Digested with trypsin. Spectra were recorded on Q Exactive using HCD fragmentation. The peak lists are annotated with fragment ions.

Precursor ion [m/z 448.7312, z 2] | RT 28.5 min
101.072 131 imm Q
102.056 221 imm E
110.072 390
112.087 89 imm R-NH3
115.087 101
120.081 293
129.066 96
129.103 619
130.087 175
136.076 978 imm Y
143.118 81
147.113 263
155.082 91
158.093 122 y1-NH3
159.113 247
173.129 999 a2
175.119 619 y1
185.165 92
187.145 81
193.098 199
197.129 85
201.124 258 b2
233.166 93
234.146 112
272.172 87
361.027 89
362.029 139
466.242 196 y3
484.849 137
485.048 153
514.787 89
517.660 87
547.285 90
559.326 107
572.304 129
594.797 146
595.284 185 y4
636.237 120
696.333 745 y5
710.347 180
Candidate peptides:
1. SLTEQYR [95%]
Formula: C38H61N11O14
Error: +8.8 ppm
Neutral mass: 895.448 Da
Termini: one end was not made by the enzyme
Order not shown by the fragments: S1-L2, Q5-Y6